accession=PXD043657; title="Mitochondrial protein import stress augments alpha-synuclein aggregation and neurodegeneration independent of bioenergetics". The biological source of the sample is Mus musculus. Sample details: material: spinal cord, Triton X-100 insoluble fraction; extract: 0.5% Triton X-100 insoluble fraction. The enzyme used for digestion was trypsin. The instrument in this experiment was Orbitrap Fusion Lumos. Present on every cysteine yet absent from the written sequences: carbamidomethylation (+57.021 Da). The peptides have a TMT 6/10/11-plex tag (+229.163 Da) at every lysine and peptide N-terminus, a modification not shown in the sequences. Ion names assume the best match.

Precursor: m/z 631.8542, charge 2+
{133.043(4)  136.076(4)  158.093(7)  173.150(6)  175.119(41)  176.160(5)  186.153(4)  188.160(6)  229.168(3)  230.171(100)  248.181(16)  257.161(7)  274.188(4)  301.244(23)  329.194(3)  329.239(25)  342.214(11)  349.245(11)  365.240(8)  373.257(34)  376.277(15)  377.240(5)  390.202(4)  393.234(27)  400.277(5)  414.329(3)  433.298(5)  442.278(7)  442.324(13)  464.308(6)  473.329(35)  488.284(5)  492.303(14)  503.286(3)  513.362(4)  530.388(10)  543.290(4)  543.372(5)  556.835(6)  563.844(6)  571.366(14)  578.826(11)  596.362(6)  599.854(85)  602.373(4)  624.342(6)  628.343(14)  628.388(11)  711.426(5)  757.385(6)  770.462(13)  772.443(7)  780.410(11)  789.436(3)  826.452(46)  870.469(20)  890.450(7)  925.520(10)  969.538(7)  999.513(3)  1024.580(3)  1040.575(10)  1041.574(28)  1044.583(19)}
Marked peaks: 175.119 -> y1, 274.188 -> y2, 373.257 -> y3, 488.284 -> y4, 329.239 -> b1, 442.324 -> b2, 571.366 -> b3, 628.388 -> b4, 890.450 -> b6, 158.093 -> y1-NH3, 257.161 -> y2-NH3, 628.343 -> y6-CH4SO, 757.385 -> y7-CH4SO, 870.469 -> y8-CH4SO, 711.426 -> b5-CH4SO, 826.452 -> b6-CH4SO, 925.520 -> b7-CH4SO, 301.244 -> a1, 414.329 -> a2, 543.372 -> a3, 599.854 -> parent-CH4SO++, 230.171 -> tag ion
Matches: {"VLEGM[+15.9949]DVVR": 0.99}
Chemical formula: C51[13C]4H96N13[15N]O17S | Precursor mass error: +2.8 ppm | Intensity explained: 57% | Bond coverage: 8 of 8 | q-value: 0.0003 | Protein: Peptidyl-prolyl cis-trans isomerase B (Ppib, P24369) | Position in protein: 172-180 | Order not shown by the fragments: none